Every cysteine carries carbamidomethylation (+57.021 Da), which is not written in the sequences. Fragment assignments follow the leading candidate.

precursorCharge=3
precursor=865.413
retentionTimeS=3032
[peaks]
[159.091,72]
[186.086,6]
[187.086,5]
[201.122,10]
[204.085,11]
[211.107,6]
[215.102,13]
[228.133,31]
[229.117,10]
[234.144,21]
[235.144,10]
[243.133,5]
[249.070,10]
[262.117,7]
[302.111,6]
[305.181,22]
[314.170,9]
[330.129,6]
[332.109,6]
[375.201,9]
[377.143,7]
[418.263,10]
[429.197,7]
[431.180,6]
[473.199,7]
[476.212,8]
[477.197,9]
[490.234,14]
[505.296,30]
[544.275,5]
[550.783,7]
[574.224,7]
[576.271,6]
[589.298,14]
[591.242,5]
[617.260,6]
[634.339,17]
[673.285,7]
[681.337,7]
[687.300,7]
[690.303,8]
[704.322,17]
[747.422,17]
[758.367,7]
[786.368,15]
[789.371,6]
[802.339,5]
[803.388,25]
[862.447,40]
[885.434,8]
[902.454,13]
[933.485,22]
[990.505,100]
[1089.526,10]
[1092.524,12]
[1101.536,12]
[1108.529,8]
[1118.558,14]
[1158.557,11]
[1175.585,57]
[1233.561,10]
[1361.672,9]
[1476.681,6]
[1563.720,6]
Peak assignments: none made
Proposed peptide: unidentified
Neutral mass: 2593.217 Da

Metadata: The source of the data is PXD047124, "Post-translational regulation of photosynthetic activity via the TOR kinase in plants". The biological source of the sample is Nicotiana benthamiana. Sample conditions: material: leaf; treatment: biotin labelling; time: 2 h; extract: streptavidin enrichment of biotinylated proteins. The peptides come from proteins digested with trypsin. Data were collected with HCD fragmentation on Q Exactive.